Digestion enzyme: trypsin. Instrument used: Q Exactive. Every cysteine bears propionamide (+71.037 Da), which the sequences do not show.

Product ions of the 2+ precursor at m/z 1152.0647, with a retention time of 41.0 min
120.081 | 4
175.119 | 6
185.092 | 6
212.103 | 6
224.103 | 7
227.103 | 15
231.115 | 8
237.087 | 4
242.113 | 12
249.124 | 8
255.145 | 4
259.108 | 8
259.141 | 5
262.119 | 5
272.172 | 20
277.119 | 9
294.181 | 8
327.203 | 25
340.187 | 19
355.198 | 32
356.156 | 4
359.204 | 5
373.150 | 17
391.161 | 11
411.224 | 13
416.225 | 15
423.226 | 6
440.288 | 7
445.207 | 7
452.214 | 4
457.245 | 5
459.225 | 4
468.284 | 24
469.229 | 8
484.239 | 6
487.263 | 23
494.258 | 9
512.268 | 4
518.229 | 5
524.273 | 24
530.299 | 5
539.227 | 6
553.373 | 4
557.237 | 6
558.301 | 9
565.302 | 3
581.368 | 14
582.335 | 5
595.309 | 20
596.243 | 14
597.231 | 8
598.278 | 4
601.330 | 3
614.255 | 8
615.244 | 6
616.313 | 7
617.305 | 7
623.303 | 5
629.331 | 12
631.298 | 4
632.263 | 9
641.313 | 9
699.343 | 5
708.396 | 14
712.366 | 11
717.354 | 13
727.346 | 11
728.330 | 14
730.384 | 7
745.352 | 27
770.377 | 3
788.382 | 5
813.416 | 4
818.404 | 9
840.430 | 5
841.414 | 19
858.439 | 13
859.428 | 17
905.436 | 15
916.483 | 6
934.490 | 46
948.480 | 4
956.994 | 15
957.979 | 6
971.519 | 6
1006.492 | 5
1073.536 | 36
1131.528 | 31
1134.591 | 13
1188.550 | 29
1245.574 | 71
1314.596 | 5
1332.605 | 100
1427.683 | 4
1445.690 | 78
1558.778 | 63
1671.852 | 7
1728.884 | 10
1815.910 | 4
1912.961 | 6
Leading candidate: EFNPSGIILSGGPESTTEAGSPR
Conf.: 99%
Next best: nothing close
Modified residues: none | Matched intensity: 65% | Bond coverage: 20 of 22 | Residues the ladder does not order: E1-F2, P13-E14
Fragment ions:
| m/z | ion |
|---|---|
| 175.119 | y1 |
| 272.172 | y2 |
| 359.204 | y3 |
| 416.225 | y4 |
| 487.263 | y5 |
| 616.313 | y6 |
| 717.354 | y7 |
| 818.404 | y8 |
| 905.436 | y9 |
| 1131.528 | y11 |
| 1188.550 | y12 |
| 1245.574 | y13 |
| 1332.605 | y14 |
| 1445.690 | y15 |
| 1558.778 | y16 |
| 1671.852 | y17 |
| 1728.884 | y18 |
| 1815.910 | y19 |
| 1912.961 | y20 |
| 956.994 | y20 2+ |
| 277.119 | b2 |
| 391.161 | b3 |
| 632.263 | b6 |
| 745.352 | b7 |
| 858.439 | b8 |
| 971.519 | b9 |
| 255.145 | y2-NH3 |
| 699.343 | y7-H2O |
| 1314.596 | y14-H2O |
| 1427.683 | y15-H2O |
| 948.480 | y20-NH3 2+ |
| 259.108 | b2-H2O |
| 373.150 | b3-H2O |
| 557.237 | b5-H2O |
| 614.255 | b6-H2O |
| 615.244 | b6-NH3 |
| 727.346 | b7-H2O |
| 728.330 | b7-NH3 |
| 840.430 | b8-H2O |
| 841.414 | b8-NH3 |
| 249.124 | a2 |
| 185.092 | PS internal |
| 212.103 | NP internal |
| 224.103 | PSG-H2O internal |
| 227.103 | PE internal |
| 242.113 | PSG internal |
| 262.119 | FN internal |
| 355.198 | PSGI internal |
| 356.156 | NPSG internal |
| 468.284 | PSGII internal |
| 581.368 | PSGIIL internal |
| 120.081 | Imm-F |